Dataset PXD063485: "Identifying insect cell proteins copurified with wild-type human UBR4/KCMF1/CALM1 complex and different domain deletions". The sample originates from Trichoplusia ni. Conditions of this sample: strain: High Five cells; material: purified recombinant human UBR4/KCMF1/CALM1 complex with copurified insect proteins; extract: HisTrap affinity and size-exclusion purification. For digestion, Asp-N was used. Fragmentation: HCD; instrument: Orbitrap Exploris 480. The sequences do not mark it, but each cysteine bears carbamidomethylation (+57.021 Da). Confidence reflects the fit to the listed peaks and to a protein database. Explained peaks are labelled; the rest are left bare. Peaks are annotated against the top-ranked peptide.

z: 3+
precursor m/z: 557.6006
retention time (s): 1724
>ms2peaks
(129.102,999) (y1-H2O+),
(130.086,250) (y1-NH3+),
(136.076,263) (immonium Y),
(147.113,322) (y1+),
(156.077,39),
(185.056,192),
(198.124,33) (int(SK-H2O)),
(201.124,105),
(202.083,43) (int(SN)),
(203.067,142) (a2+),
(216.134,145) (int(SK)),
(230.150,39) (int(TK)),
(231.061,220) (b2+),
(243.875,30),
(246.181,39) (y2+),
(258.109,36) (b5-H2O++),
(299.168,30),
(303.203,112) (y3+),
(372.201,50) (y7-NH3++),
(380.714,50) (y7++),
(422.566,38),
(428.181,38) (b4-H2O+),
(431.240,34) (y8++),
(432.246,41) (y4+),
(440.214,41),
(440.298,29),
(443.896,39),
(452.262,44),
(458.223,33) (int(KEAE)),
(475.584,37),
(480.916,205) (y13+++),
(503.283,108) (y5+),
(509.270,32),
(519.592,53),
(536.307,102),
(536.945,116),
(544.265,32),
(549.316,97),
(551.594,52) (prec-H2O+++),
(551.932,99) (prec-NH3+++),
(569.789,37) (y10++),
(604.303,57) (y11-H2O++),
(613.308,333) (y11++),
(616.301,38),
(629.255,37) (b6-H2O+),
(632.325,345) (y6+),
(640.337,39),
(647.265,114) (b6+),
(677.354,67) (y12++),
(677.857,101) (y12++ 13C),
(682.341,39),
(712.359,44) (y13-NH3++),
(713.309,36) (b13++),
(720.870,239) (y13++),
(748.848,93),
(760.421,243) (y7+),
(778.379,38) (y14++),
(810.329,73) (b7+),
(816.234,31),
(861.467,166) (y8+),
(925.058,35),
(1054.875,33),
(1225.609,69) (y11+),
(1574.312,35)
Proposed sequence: DDSKSNYTKEAEGVK, 0.99
Mods: none; Precursor mass error: +0.3 ppm; Matched intensity: 79%; Protein match: BRCA2-interacting transcriptional repressor EMSY (LOC113493186, A0A7E5VEX5); Protein positions: 795-809; Species: Trichoplusia ni; Precursor neutral mass: 1669.780 Da; Residues the ladder does not order: none